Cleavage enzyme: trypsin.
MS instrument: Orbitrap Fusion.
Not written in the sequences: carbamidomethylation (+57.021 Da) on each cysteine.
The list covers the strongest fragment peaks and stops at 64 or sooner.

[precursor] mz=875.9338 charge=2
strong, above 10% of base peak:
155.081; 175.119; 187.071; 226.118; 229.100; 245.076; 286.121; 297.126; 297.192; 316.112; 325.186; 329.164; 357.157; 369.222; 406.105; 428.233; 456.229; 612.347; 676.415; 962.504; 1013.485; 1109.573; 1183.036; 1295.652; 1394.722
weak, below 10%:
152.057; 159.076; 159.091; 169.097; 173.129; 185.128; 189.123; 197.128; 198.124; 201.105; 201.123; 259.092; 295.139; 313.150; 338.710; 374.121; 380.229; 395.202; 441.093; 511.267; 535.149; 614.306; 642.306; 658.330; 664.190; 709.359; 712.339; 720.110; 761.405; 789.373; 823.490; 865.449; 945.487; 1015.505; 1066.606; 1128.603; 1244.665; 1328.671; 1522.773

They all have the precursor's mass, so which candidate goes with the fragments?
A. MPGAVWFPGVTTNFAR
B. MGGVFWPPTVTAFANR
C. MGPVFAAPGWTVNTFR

A = MPGAVWFPGVTTNFAR. The b and y ion matches total 14 for A, 1 for B and 3 for C.

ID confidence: 90%
Annotation:
155.081  internal-PG
159.091  immonium W
173.129  internal-VT-CO
175.119  y1
201.105  a2
201.123  internal-VT
226.118  internal-PGA
229.100  b2
286.121  b3
325.186  internal-PGAV
329.164  a4
357.157  b4
428.233  a5
456.229  b5
511.267  internal-PGAVW
614.306  a6
642.306  b6
658.330  internal-PGAVWF
709.359  y6
789.373  b7
865.449  y8
945.487  y9-NH3
962.504  y9
1109.573  y10
1295.652  y11
1394.722  y12
1522.773  y14